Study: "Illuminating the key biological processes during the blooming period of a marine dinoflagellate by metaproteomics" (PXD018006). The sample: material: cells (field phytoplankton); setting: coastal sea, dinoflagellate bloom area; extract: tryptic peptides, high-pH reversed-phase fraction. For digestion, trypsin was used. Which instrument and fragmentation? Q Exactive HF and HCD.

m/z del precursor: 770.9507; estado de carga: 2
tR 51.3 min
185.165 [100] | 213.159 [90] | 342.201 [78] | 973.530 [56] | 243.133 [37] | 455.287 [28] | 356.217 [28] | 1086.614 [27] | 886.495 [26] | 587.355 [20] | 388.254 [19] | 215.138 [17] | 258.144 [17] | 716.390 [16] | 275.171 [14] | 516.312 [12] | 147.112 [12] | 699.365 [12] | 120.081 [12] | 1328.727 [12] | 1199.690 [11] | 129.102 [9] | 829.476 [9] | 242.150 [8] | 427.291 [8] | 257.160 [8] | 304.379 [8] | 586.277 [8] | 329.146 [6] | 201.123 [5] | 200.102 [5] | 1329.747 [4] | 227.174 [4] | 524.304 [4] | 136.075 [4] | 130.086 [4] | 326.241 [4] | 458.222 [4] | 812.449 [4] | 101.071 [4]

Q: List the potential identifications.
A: VIELLSGLEAQIQK (firm, 99%)

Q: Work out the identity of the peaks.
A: 101.071 imm. Q, 129.102 y1-18, 130.086 y1-17, 147.112 y1, 185.165 a2, 200.102 internal-AQ, 201.123 internal-LS, 213.159 b2, 215.138 internal-IE-28, 227.174 internal-LL, 242.150 internal-QI, 243.133 internal-IE, 257.160 y2-18, 258.144 y2-17, 275.171 y2, 329.146 internal-EAQ, 342.201 b3, 356.217 internal-IEL, 388.254 y3, 427.291 a4, 455.287 b4, 516.312 y4, 587.355 y5, 699.365 y6-17, 716.390 y6, 812.449 y7-17, 829.476 y7, 886.495 y8, 973.530 y9, 1086.614 y10, 1199.690 y11, 1328.727 y12

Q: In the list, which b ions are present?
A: b2, b3 and b4.

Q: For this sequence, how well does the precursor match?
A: Theory gives m/z 770.9509; the error is then -0.2 ppm.

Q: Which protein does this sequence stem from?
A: Uncharacterized protein (PCOR1329_LOCUS26268, A0ABN9S406, Prorocentrum cordatum), residues 27 to 40; number of other genes with the same peptide: 1.